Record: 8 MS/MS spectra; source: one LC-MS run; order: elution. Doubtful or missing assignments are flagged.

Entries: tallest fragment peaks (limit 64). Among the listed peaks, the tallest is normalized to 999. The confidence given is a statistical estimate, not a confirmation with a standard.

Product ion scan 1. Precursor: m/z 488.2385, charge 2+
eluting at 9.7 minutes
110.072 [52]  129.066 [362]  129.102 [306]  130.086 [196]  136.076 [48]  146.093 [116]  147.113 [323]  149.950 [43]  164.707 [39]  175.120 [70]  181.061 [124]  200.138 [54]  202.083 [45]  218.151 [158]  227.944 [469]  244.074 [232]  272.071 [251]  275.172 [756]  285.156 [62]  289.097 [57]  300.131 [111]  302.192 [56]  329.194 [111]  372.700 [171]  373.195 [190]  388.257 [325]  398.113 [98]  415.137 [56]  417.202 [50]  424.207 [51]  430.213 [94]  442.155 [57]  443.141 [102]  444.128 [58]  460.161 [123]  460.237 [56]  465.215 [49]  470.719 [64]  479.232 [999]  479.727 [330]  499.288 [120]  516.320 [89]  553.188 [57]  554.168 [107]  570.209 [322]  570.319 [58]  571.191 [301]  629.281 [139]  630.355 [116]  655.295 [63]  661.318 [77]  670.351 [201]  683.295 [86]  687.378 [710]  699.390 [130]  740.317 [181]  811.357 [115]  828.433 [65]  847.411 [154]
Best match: QC(+57.02)GNQIGAK 99%
PTMs: carbamidomethylation on C2
Chemical formula: C38H66N14O14S
Calculated monoisotopic mass: 974.4604 Da
Measured neutral mass: 974.462 Da
Ions assigned:
- internal GA, 129.066
- y1-H2O, 129.102
- y1-NH3, 130.086
- y1, 147.113
- y2-H2O, 200.138
- y2, 218.151
- b2-NH3, 272.071
- y3, 275.172
- b2, 289.097
- internal GNQ, 300.131
- y4, 388.257
- y8++, 424.207
- b4-H2O, 442.155
- b4, 460.161
- precursor-H2O++, 479.232
- precursor-NH3++, 479.727
- y5-NH3, 499.288
- y5, 516.320
- b5-H2O, 570.209
- b5-NH3, 571.191
- y6, 630.355
- y7-NH3, 670.351
- b6-H2O, 683.295
- y7, 687.378
- b7-H2O, 740.317
- b8-H2O, 811.357
- y8, 847.411

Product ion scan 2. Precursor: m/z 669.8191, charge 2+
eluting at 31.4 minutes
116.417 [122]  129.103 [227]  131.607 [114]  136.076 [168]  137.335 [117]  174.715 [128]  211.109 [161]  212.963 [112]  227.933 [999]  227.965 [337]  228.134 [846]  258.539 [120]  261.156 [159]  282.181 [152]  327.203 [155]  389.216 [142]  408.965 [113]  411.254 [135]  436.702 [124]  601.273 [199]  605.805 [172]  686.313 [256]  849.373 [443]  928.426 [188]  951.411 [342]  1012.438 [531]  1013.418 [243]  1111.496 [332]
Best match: INVYYN(-17.03)EAAGNK 70%
Measured neutral mass: 1337.624 Da
Ions assigned:
- y1-H2O, 129.103
- Y immonium, 136.076
- b2-NH3, 211.109
- b2, 228.134
- y2, 261.156
- b3, 327.203
- y4, 389.216
- y7, 686.313
- y8, 849.373
- y9, 1012.438
- y10, 1111.496

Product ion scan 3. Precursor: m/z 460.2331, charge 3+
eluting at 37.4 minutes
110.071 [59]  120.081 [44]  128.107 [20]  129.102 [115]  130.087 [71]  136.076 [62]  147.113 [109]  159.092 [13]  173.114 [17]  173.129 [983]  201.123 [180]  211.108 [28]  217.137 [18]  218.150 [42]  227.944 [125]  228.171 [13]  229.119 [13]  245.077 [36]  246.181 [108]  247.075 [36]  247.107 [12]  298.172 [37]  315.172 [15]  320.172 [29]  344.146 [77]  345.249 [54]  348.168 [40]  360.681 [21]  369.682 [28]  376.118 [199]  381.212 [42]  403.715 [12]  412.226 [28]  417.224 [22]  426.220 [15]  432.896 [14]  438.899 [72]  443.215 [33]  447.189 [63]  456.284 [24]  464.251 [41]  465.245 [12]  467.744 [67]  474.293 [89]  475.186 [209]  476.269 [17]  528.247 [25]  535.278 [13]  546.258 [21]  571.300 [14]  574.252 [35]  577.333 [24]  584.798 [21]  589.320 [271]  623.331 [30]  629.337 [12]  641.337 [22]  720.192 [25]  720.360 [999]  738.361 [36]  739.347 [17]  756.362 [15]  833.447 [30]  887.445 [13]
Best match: LD(-18.01)HKFDLM(+15.99)YAK 85%
PTMs: dehydration on D2 and oxidation on M8
Chemical formula: C64H95N15O17S
Calculated monoisotopic mass: 1377.6751 Da
Measured neutral mass: 1377.677 Da
Ions assigned:
- H immonium, 110.071
- F immonium, 120.081
- y1-H2O, 129.102
- y1-NH3, 130.087
- Y immonium, 136.076
- y1, 147.113
- y2-NH3, 201.123
- b2, 211.108
- y2, 218.150
- internal DL, 229.119
- a3, 320.172
- b3, 348.168
- b6-H2O++, 360.681
- b6++, 369.682
- y3, 381.212
- b7-H2O++, 417.224
- b7++, 426.220
- precursor-CH4SO+++, 438.899
- y7-H2O++, 443.215
- y4-CH4SO, 464.251
- b4, 476.269
- y4, 528.247
- y5-CH4SO, 577.333
- y9++, 584.798
- b5, 623.331
- y5, 641.337
- b6-H2O, 720.360
- b6, 738.361
- y6-NH3, 739.347
- y6, 756.362
- b7-H2O, 833.447

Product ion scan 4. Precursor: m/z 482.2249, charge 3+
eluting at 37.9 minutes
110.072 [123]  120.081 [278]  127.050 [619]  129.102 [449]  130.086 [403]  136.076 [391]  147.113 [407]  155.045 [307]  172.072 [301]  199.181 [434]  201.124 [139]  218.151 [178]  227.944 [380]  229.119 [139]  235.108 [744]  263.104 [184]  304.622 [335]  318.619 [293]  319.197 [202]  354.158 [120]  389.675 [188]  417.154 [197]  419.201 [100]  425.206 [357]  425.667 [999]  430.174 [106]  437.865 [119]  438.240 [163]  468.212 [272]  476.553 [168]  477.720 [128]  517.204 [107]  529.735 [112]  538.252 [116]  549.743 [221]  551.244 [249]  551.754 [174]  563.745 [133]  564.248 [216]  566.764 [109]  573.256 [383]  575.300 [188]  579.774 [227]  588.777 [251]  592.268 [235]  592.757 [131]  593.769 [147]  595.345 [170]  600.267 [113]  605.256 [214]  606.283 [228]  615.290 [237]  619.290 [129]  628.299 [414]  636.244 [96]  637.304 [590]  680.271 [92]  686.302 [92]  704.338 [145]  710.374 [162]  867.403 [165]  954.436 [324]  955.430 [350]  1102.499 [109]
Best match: GNPTVEVDLYTAK with a calcium ion in place of two protons (+37.947 Da); the site is not settled 90%
Measured neutral mass: 1443.653 Da
Ions assigned:
- y1-H2O, 129.102
- y1-NH3, 130.086
- Y immonium, 136.076
- y1, 147.113
- b2-NH3, 155.045
- b2, 172.072
- y2-NH3, 201.124
- y2, 218.151
- y3, 319.197
- y11+++, 425.206
- precursor-NH3+++, 476.553
- y9-NH3++, 529.735
- y9++, 538.252
- y10-H2O++, 579.774
- y10++, 588.777
- y5, 595.345
- y11-H2O++, 628.299
- y11++, 637.304
- y6, 710.374

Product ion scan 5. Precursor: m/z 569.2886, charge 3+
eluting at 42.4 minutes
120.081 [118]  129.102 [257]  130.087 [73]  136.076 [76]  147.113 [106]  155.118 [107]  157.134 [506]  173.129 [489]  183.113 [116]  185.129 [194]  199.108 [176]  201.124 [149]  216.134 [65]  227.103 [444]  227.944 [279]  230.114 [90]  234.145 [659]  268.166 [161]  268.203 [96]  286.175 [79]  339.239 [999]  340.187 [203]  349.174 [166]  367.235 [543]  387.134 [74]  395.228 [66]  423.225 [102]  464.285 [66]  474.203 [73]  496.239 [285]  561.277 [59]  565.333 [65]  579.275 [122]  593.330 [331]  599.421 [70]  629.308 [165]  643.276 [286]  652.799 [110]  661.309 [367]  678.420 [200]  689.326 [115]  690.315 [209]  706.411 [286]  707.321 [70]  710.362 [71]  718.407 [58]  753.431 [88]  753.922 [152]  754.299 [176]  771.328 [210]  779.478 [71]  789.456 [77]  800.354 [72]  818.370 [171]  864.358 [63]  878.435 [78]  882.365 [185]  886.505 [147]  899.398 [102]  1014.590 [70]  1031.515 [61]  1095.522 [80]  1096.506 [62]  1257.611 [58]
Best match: ALTVPE(-18.01)LTQQM(+15.99)FDSK 50%; else ALTVPELT(-18.01)QQM(+15.99)FDSK 35%
The doubt is over which residue is modified.
Measured neutral mass: 1704.844 Da
Ions assigned (top candidate):
- F immonium, 120.081
- y1-H2O, 129.102
- y1-NH3, 130.087
- y1, 147.113
- a2, 157.134
- internal TV-CO, 173.129
- internal TV-H2O, 183.113
- b2, 185.129
- internal TV, 201.124
- y2-H2O, 216.134
- internal TQ, 230.114
- y2, 234.145
- b3-H2O, 268.166
- b3, 286.175
- y3, 349.174
- b4-H2O, 367.235
- internal PE(-18.01)LT, 423.225
- b5-H2O, 464.285
- y4, 496.239
- a6, 565.333
- y5-CH4SO, 579.275
- b6, 593.330
- y11-CH4SO++, 629.308
- y5, 643.276
- y11-NH3++, 652.799
- y11++, 661.309
- a7, 678.420
- b7, 706.411
- y6-NH3, 754.299
- y6, 771.328
- b8-H2O, 789.456
- y7-NH3, 882.365
- y7, 899.398
- y9-H2O, 1095.522
- y9-NH3, 1096.506
- y11-CH4SO, 1257.611

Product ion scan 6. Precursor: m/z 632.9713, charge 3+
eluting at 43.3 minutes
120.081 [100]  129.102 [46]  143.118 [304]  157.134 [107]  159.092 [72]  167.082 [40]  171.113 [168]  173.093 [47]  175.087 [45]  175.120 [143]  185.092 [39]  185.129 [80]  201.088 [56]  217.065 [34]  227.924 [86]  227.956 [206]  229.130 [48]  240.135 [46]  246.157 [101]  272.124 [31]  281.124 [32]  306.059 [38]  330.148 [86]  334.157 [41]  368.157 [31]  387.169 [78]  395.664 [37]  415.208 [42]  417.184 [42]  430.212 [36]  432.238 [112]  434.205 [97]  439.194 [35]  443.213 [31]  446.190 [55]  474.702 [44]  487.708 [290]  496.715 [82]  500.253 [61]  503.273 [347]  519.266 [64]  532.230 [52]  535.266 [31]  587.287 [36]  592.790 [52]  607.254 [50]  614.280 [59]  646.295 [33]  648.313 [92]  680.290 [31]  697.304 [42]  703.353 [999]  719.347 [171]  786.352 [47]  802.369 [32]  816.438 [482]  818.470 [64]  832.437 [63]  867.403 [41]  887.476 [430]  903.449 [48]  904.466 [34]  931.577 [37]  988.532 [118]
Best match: AVC(+57.02)M(+31.99)LSNTTAIAEAWAR 85%
PTMs: carbamidomethylation on C3 and dioxidation on M4
Chemical formula: C79H129N23O27S2
Calculated monoisotopic mass: 1895.8870 Da
Measured neutral mass: 1895.892 Da
Ions assigned:
- a2, 143.118
- internal AI-CO, 157.134
- W immonium, 159.092
- b2, 171.113
- internal TA, 173.093
- y1, 175.120
- internal AI, 185.129
- internal AE, 201.088
- y2-NH3, 229.130
- y2, 246.157
- internal AEA, 272.124
- internal EAW, 387.169
- y3-NH3, 415.208
- y3, 432.238
- y4, 503.273
- b5, 607.254
- y6, 703.353
- y7, 816.438
- y8, 887.476
- y9, 988.532

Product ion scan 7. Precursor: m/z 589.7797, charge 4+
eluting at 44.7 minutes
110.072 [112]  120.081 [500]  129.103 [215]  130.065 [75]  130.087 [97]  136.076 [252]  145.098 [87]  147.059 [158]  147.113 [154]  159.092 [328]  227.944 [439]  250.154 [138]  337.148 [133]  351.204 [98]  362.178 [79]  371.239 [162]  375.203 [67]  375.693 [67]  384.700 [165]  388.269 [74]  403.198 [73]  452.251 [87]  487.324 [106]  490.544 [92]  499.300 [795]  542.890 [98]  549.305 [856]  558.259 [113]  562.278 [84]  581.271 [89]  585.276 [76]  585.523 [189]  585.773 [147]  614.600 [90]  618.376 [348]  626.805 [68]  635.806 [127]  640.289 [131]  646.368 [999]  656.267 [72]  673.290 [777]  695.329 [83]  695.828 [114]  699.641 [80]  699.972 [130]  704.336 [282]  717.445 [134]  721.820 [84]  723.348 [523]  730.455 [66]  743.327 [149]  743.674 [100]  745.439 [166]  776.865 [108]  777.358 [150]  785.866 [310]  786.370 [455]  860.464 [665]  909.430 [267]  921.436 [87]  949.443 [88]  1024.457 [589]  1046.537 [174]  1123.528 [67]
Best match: TREGNDLYHEMIESGVINLK + a calcium ion in place of two protons (+37.947 Da) (site open) 40%
Measured neutral mass: 2355.090 Da
Ions assigned:
- H immonium, 110.072
- y1-H2O, 129.103
- y1-NH3, 130.087
- Y immonium, 136.076
- y1, 147.113
- b6++, 337.148
- y4, 487.324
- b13+++, 542.890
- b5, 558.259
- y10-H2O++, 562.278
- precursor-H2O++++, 585.276
- precursor-NH3++++, 585.523
- precursor-NH3++++ isotope, 585.773
- y11-H2O++, 626.805
- y11++, 635.806
- b6-NH3, 656.267
- b6, 673.290
- y12-H2O++, 695.329
- y12-NH3++, 695.828
- b18+++, 699.641
- b18+++ isotope, 699.972
- y12++, 704.336
- b12-NH3++, 721.820
- y7, 730.455
- y13-H2O++, 776.865
- y13-NH3++, 777.358
- y13++, 785.866
- b7, 786.370
- b8, 949.443

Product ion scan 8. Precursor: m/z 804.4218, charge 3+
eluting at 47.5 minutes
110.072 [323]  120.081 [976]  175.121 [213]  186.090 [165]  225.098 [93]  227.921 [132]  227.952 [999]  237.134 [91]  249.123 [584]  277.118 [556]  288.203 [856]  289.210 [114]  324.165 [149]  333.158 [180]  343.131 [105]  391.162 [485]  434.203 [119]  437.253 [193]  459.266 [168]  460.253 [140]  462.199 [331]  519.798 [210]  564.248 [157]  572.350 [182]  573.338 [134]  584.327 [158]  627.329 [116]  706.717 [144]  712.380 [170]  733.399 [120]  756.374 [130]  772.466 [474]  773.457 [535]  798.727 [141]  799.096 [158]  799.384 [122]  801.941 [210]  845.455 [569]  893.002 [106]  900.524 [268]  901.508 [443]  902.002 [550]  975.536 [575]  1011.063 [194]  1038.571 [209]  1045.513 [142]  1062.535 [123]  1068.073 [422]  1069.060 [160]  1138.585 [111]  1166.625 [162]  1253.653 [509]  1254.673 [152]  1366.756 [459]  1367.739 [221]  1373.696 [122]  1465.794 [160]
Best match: FENAFLSHVISQHQSLLGN(+0.98)IR 95%
PTMs: deamidation on N19
Chemical formula: C108H167N31O32
Calculated monoisotopic mass: 2410.2393 Da
Protein: ATP synthase F(1) complex subunit alpha, mitochondrial (Atp5f1a, Q03265)
Protein's organism: Mus musculus
Measured neutral mass: 2410.244 Da
Ions assigned:
- H immonium, 110.072
- F immonium, 120.081
- y1, 175.121
- internal SH, 225.098
- internal HV, 237.134
- a2, 249.123
- b2, 277.118
- y2, 288.203
- internal SHV, 324.165
- internal NAF, 333.158
- b3, 391.162
- a4, 434.203
- internal LSHV, 437.253
- y4, 460.253
- b4, 462.199
- y9++, 519.798
- y5, 573.338
- y11++, 627.329
- y19+++, 712.380
- y13++, 733.399
- y7, 773.457
- y14++, 801.941
- y15++, 845.455
- y16-H2O++, 893.002
- y8, 901.508
- y16++, 902.002
- y17++, 975.536
- y18++, 1011.063
- y9, 1038.571
- b9, 1045.513
- b19++, 1062.535
- y19++, 1068.073
- y10, 1166.625
- y11, 1253.653
- y12, 1366.756
- b12, 1373.696
- y13, 1465.794

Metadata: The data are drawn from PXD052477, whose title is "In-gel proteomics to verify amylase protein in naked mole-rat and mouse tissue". Species listed for the study: Mus musculus and Heterocephalus glaber. Recorded for this sample: extract: in-gel tryptic digest. Protein cleavage by trypsin. Mass spectrometer: Orbitrap Exploris 480. Fragmentation method: HCD.